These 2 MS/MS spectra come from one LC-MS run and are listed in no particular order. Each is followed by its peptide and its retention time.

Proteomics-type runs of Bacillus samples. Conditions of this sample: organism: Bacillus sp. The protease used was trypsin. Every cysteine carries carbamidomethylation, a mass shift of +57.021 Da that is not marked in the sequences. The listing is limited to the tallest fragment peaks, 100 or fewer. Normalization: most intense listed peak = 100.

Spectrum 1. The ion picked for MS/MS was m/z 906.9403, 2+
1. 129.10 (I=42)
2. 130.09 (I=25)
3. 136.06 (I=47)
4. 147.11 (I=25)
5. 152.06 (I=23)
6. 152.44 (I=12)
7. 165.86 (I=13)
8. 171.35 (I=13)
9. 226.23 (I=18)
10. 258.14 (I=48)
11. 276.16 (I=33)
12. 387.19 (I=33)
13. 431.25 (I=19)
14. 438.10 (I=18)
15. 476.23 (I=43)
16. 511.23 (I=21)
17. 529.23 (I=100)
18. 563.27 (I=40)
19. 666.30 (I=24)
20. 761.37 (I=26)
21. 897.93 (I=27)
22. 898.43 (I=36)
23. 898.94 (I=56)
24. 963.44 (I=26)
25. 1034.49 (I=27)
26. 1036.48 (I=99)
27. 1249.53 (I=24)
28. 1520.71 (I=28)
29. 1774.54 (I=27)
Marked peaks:
ion	m/z
y1-H2O	129.10
y1-NH3	130.09
y1	147.11
y2-H2O	258.14
y2	276.16
y3-H2O	387.19
y4	476.23
b4-H2O	511.23
b4	529.23
y5	563.27
b5	666.30
b6-H2O	761.37
p-H2O(2+)	897.93
p-NH3(2+)	898.43
y10	1034.49
b9	1036.48
b14-NH3	1520.71
Putative peptide: QREDHIAGEITSAEEK
Match confidence: very strong
Recorded at 33.9 min

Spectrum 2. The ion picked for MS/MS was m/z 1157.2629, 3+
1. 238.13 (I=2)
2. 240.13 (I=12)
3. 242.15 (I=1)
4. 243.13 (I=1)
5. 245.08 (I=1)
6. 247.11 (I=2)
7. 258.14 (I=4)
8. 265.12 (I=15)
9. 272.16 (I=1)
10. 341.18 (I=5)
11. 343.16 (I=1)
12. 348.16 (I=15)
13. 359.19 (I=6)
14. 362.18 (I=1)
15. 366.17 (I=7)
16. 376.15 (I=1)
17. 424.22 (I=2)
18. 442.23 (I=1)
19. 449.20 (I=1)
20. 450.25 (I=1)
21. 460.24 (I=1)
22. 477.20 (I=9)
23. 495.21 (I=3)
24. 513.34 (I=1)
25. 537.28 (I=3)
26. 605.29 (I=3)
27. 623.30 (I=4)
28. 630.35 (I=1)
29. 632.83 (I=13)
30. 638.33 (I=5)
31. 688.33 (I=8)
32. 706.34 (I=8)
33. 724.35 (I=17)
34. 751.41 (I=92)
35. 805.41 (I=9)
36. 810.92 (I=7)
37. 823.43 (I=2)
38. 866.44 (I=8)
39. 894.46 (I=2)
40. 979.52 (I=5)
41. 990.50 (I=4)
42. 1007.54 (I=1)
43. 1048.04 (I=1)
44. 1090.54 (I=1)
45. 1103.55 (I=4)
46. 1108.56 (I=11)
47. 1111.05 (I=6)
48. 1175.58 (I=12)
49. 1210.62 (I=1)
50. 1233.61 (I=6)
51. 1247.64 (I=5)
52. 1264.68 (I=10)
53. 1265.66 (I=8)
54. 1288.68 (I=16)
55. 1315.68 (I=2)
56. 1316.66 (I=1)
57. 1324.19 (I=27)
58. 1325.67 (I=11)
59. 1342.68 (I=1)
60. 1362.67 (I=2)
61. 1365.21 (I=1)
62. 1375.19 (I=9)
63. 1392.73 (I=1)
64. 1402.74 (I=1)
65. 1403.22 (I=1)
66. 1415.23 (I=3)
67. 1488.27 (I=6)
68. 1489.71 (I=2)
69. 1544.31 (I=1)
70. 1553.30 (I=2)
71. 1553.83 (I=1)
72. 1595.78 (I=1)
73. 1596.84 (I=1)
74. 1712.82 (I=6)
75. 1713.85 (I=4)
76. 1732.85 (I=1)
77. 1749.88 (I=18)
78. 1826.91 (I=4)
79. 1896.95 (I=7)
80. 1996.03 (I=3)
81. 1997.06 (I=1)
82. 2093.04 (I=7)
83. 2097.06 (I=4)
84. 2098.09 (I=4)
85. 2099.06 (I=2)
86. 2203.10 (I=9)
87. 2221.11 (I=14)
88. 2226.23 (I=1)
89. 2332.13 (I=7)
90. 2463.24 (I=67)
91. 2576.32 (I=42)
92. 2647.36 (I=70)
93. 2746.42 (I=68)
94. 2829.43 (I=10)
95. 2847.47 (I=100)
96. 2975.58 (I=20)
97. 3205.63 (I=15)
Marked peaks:
ion	m/z
EK-H2O internal	240.13
QL internal	242.15
LE internal	243.13
b2-H2O	247.11
EK internal	258.14
b2	265.12
TVA internal	272.16
TEK-H2O internal	341.18
b3-H2O	348.16
TEK internal	359.19
y3-NH3	362.18
b3	366.17
y4	450.25
TEKT internal	460.24
b4-H2O	477.20
b4	495.21
y5	537.28
b5-H2O	605.29
b5	623.30
y11(2+)	632.83
y6	638.33
b6-H2O	706.34
b6	724.35
y7	751.41
b7-H2O	805.41
y14(2+)	810.92
b7	823.43
y8	866.44
b8	894.46
y9	979.52
y17(2+)	990.50
b9	1007.54
y10-H2O	1090.54
b19(2+)	1103.55
y10	1108.56
y19(2+)	1111.05
y20(2+)	1175.58
y11-NH3	1247.64
y11	1264.68
y22(2+)	1288.68
y23-NH3(2+)	1315.68
y23(2+)	1324.19
y12-NH3	1362.67
y24-NH3(2+)	1365.21
y25-H2O(2+)	1415.23
y26(2+)	1488.27
y27-NH3(2+)	1544.31
y15-NH3	1732.85
y15	1749.88
y18	2093.04
y19-H2O	2203.10
y19	2221.11
y20-H2O	2332.13
y21	2463.24
y22	2576.32
y23	2647.36
y24	2746.42
y25-H2O	2829.43
y25	2847.47
y26	2975.58
y28	3205.63
Putative peptide: TYTEKTVAILEQLTEEQLDREIDLTSAFGR
Match confidence: very strong
Recorded at 79.4 min